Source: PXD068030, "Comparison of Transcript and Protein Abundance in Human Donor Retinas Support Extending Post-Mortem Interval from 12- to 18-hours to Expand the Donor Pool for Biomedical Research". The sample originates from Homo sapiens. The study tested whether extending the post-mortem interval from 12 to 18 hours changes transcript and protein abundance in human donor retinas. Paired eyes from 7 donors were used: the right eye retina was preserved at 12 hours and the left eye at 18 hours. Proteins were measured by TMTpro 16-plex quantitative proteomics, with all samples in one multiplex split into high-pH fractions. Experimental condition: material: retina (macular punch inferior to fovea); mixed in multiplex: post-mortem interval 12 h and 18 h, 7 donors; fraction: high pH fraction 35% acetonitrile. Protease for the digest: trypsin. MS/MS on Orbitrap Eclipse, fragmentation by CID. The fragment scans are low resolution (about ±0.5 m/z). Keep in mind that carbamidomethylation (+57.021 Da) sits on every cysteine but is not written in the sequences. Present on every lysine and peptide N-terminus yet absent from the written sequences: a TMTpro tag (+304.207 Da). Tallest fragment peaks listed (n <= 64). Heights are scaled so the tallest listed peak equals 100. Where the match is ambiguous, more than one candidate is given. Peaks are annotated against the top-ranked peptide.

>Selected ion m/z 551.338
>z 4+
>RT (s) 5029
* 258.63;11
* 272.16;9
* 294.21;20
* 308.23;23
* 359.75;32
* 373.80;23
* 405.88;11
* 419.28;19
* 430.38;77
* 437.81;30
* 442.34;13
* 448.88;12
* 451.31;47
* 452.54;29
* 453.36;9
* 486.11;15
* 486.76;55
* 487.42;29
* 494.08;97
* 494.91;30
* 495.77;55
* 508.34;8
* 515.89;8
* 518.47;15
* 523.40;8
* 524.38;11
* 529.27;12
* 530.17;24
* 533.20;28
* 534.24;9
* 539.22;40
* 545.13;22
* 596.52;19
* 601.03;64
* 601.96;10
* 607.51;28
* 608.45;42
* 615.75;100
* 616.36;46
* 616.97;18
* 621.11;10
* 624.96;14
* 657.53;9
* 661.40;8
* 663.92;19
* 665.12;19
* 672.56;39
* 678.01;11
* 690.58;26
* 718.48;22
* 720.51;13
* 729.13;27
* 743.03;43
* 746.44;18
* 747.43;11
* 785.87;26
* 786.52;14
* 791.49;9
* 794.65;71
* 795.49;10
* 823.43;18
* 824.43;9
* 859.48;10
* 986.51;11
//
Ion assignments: 451.31 is y1+, 718.48 is y4+, 359.75 is y4++, 615.75 is y8++, 672.56 is y9++, 729.13 is y10++, 794.65 is y11++, 419.28 is b1+, 746.44 is b4+, 859.48 is b5+, 608.45 is b8++, 743.03 is b10++, 791.49 is b11++, 486.76 is y10+++ or b6++, 747.43 is b4+ 13C
Top candidate: NPVMILNELRPGLK
Confidence: almost certain
Next best: -
Modifications: only the fixed ones
Formula: C87[13C]14H174N22[15N]4O25S
Calculated monoisotopic mass: 2201.3215 Da
Intensity explained: 34%
Source protein: Double-stranded RNA-specific editase 1 (ADARB1, P78563)
Organism: Homo sapiens
Neutral mass: 2201.323 Da
Stretches of unproven order: P2-V3, N7-E8, L9-R10, G12-L13